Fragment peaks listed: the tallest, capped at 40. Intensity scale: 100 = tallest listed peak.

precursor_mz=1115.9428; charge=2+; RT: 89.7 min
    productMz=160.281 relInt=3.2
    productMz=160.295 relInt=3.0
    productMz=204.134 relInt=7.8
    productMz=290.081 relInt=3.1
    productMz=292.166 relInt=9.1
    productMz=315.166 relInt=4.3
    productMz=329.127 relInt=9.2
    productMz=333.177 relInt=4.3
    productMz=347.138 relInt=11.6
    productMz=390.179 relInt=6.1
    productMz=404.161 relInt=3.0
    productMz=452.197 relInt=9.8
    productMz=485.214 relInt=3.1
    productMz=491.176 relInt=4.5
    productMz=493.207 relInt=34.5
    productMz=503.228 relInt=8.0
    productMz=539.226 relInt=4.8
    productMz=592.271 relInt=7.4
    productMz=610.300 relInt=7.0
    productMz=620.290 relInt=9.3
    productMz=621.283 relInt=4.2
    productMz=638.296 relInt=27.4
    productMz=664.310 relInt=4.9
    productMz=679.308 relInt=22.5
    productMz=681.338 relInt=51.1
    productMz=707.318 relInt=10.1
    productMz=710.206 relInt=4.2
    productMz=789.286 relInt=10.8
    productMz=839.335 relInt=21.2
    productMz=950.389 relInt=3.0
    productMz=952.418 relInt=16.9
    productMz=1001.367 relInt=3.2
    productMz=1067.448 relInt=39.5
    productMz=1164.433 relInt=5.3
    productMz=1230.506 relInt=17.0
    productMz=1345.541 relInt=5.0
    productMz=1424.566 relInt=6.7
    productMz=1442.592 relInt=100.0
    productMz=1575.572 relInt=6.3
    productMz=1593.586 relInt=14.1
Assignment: YKC[Carbamidomethyl]SVC[Trioxidation]PDYDLC[Carbamidomethyl]SVC[Carbamidomethyl]EGK 90%
Mods: carbamidomethylation on C3, trioxidation on C6, carbamidomethylation on C12 and carbamidomethylation on C15; Chemical formula: C90H139N23O35S4; Theoretical neutral mass: 2229.8687 Da; Matched intensity: 80%; Cleavages seen: 15 of 17; From protein: Sequestosome-1 (SQSTM1, Q13501); Order not shown by the fragments: Y1-K2, G17-K18
Peak assignments: 1442.592 is y12; 1067.448 is y9; 493.207 is y4; 638.296 is b5; 679.308 is y6; 839.335 is y7; 1230.506 is y10; 952.418 is y8; 1593.586 is y13; 347.138 is int(C[Carbamidomethyl]SV); 789.286 is b6; 452.197 is b3; 620.290 is b5-H2O; 329.127 is int(C[Carbamidomethyl]SV-H2O); 292.166 is b2; 204.134 is y2; 592.271 is y5; 610.300 is a5; 1424.566 is y12-H2O; 1575.572 is y13-H2O; 1164.433 is b9; 1345.541 is y11; 539.226 is b4; 491.176 is int(PDYD); 333.177 is y3; 315.166 is y3-H2O; 1001.367 is b8; 290.081 is int(C[Carbamidomethyl]E)

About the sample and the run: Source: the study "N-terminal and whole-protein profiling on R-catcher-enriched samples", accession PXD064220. Taxonomy: Homo sapiens. Sample conditions: material: cell line lysate, R-catcher-enriched proteins; treatment: R-catcher pull-down (N-terminal arginylation binder); extract: whole-protein tryptic digest, high-pH RPLC fractionated; fraction: high-pH fraction 07. The sample was digested using trypsin. Acquisition: HCD on Q Exactive.